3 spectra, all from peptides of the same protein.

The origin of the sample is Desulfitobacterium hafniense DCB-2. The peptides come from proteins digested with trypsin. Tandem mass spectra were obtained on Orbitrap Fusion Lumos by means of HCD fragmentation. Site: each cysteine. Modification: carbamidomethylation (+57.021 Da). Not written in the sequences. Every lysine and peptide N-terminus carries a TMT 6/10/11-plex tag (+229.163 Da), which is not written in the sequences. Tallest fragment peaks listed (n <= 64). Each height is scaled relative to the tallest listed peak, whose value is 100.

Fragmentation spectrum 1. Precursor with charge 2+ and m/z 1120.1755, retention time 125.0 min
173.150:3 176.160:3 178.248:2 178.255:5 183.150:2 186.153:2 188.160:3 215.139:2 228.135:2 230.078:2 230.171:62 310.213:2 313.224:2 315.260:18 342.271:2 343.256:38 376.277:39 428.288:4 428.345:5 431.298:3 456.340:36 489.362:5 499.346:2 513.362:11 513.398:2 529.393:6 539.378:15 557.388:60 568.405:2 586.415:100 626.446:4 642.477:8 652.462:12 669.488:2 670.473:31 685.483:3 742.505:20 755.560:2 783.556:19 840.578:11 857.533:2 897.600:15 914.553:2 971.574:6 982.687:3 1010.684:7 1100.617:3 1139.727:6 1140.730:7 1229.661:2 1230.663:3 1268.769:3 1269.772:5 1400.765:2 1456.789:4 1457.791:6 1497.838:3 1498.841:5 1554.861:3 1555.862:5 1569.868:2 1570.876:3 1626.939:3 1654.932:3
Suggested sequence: LLTILGGLEEGGDGVPLK (99%)
Matched peaks:
- 376.277: y1
- 489.362: y2
- 586.415: y3
- 685.483: y4
- 742.505: y5
- 857.533: y6
- 914.553: y7
- 971.574: y8
- 1100.617: y9
- 1229.661: y10
- 1456.789: y13
- 1569.868: y14
- 343.256: b1
- 456.340: b2
- 557.388: b3
- 670.473: b4
- 783.556: b5
- 840.578: b6
- 897.600: b7
- 1010.684: b8
- 1139.727: b9
- 1268.769: b10
- 1497.838: b13
- 1554.861: b14
- 568.405: y3-H2O
- 539.378: b3-H2O
- 652.462: b4-H2O
- 315.260: a1
- 428.345: a2
- 529.393: a3
- 642.477: a4
- 755.560: a5
- 982.687: a8
- 215.139: internal-LT
- 228.135: internal-LGG
- 230.078: internal-GGD
- 310.213: internal-VPL
- 230.171: whole tag
- 1140.730: b9 13C
- 1457.791: y13 13C
- 1498.841: b13 13C
- 1570.876: y14 13C

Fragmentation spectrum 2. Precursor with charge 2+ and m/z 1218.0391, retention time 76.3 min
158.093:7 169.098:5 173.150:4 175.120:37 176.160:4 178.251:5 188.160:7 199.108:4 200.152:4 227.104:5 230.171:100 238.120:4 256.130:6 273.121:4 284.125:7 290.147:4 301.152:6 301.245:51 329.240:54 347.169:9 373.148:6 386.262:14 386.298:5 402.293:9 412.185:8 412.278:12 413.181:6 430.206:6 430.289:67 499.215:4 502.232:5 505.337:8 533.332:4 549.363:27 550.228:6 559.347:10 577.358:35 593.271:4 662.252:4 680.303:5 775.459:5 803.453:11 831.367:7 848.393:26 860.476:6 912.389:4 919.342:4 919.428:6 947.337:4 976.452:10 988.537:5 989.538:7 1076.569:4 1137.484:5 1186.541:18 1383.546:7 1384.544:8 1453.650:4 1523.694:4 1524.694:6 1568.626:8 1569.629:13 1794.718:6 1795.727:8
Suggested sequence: VTFPEGQSCCGAPASYM[Oxidation]GDR (99%)
Matched peaks:
- 175.120: y1
- 290.147: y2
- 347.169: y3
- 912.389: y8
- 329.240: b1
- 430.289: b2
- 577.358: b3
- 803.453: b5
- 860.476: b6
- 988.537: b7
- 1523.694: b12
- 158.093: y1-NH3
- 273.121: y2-NH3
- 430.206: y4-CH4SO
- 593.271: y5-CH4SO
- 680.303: y6-CH4SO
- 848.393: y8-CH4SO
- 919.428: y9-CH4SO
- 976.452: y10-CH4SO
- 1383.546: y13-CH4SO
- 1568.626: y15-CH4SO
- 1794.718: y17-CH4SO
- 412.278: b2-H2O
- 559.347: b3-H2O
- 301.245: a1
- 402.293: a2
- 549.363: a3
- 775.459: a5
- 169.098: internal-AP
- 199.108: internal-PE-CO
- 227.104: internal-PE
- 238.120: internal-PAS-H2O
- 256.130: internal-PAS
- 284.125: internal-PEG
- 412.185: internal-PEGQ
- 499.215: internal-PEGQS
- 230.171: whole tag
- 989.538: b7 13C
- 1384.544: y13-CH4SO 13C
- 1524.694: b12 13C
- 1569.629: y15-CH4SO 13C
- 1795.727: y17-CH4SO 13C

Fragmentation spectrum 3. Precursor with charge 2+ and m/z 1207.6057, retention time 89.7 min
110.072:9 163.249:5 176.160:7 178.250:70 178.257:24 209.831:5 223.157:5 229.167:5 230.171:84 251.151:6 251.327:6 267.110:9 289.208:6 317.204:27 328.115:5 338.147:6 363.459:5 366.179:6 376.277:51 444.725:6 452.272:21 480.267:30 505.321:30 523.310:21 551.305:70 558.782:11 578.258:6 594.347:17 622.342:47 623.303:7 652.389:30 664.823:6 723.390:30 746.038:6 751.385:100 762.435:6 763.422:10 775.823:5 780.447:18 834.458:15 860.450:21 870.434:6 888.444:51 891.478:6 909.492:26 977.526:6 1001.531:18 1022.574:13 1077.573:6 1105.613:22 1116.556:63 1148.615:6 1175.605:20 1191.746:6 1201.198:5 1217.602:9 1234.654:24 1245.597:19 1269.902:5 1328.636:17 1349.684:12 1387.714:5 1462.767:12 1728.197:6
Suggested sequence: SYAAEHLDEM[Oxidation]IEQFEK (99%)
Matched peaks:
- 376.277: y1
- 505.321: y2
- 652.389: y3
- 780.447: y4
- 909.492: y5
- 1022.574: y6
- 317.204: b1
- 480.267: b2
- 551.305: b3
- 622.342: b4
- 751.385: b5
- 888.444: b6
- 1001.531: b7
- 1116.556: b8
- 558.782: b8++
- 1245.597: b9
- 623.303: b9++
- 762.435: y4-H2O
- 763.422: y4-NH3
- 891.478: y5-H2O
- 1105.613: y7-CH4SO
- 1234.654: y8-CH4SO
- 1349.684: y9-CH4SO
- 1462.767: y10-CH4SO
- 870.434: b6-H2O
- 1328.636: b10-CH4SO
- 289.208: a1
- 452.272: a2
- 523.310: a3
- 594.347: a4
- 723.390: a5
- 860.450: a6
- 1217.602: a9
- 1175.605: precursor-CH4SO++
- 223.157: internal-HL-CO
- 251.151: internal-HL
- 267.110: internal-EH
- 338.147: internal-AEH
- 366.179: internal-HLD
- 110.072: immonium H
- 230.171: whole tag

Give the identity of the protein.
4Fe-4S ferredoxin-type domain-containing protein (Dhaf_3083, B8G045).

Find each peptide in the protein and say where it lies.
SYAAEHLDEMIEQFEK (55-70), VTFPEGQSCCGAPASYMGDR (504-523), LLTILGGLEEGGDGVPLK (587-604).

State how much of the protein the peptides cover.
They cover 54 of 717 residues (8%).